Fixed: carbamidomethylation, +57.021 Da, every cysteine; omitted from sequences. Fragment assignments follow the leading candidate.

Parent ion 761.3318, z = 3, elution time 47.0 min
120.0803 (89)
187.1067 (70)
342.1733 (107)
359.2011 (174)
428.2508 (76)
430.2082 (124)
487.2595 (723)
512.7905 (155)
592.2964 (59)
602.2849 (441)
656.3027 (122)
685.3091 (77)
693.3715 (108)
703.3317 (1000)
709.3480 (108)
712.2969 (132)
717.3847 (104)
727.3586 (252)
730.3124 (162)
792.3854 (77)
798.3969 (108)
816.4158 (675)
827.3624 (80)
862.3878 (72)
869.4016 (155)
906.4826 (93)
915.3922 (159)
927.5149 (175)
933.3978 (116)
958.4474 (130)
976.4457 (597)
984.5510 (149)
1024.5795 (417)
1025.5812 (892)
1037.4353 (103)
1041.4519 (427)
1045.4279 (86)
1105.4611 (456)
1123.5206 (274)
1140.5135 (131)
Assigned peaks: 120.08 -> Imm-F; 187.11 -> a2; 342.17 -> y3-NH3; 359.20 -> y3; 487.26 -> y5; 602.28 -> y6; 703.33 -> y7; 712.30 -> b7-H2O; 730.31 -> b7; 798.40 -> y8-H2O; 816.42 -> y8; 933.40 -> y16-NH3^2; 976.45 -> y9; 1045.43 -> b9; 1123.52 -> y10
Top candidate: DVGQCGLWENFCLTDGAPSR
Estimated probability: 0.90
Monoisotopic mass: 2280.9892 Da
Precursor error: -6.8 ppm
Cleavages seen: 9 of 19
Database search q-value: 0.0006
Precursor neutral mass: 2280.974 Da
Residues whose order the peaks leave open: D1-L7, W8-E9, G16-A17, P18-R20

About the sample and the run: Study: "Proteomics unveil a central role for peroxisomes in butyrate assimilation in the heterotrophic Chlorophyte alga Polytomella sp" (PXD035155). The sample originates from Polytomella sp. SAG 198.80. The study asks which metabolic pathways let the non-photosynthetic green alga Polytomella sp. assimilate butyrate, a volatile fatty acid found in dark fermentation effluents. Cells were grown on acetate or butyrate at 1 gC/L, sampled in exponential phase and compared by label-free quantitative proteomics, with three biological replicates per carbon source. Conditions of this sample: strain: SAG 198.80; material: cells; medium: HAP medium with acetate (1 gC/L); time: exponential growth phase. Enzyme: trypsin. Instrument for these spectra: Q Exactive HF.